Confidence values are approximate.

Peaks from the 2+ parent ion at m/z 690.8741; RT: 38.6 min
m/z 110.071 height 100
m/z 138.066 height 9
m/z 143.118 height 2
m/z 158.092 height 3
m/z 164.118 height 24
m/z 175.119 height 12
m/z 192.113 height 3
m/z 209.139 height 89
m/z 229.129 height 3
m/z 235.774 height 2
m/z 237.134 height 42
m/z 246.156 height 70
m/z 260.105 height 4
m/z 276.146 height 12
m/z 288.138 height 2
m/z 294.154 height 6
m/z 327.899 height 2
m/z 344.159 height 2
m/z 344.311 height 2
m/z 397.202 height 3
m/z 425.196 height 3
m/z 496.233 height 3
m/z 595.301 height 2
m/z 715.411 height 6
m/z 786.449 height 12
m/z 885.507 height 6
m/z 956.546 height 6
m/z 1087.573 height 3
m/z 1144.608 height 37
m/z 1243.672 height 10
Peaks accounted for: 110.071 -> immonium H | 158.092 -> y1-NH3 | 175.119 -> y1 | 209.139 -> a2 | 229.129 -> y2-NH3 | 237.134 -> b2 | 246.156 -> y2 | 260.105 -> internal GMA | 276.146 -> b3-H2O | 288.138 -> internal VGM | 294.154 -> b3 | 344.159 -> y3-NH3 | 397.202 -> a4 | 425.196 -> b4 | 496.233 -> b5 | 595.301 -> b6 | 715.411 -> y7 | 786.449 -> y8 | 885.507 -> y9 | 956.546 -> y10 | 1087.573 -> y11 | 1144.608 -> y12 | 1243.672 -> y13
Rank 1: HVGMAVAGLLADAR, secure
Mods: none | Molecular formula: C59H101N19O17S | Monoisotopic mass: 1379.7344 Da | Precursor error: -0.5 ppm | Share of listed intensity explained: 91% | Residues the ladder does not order: G8-D12

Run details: The proteins underwent trypsin digestion. Instrument used: Q Exactive.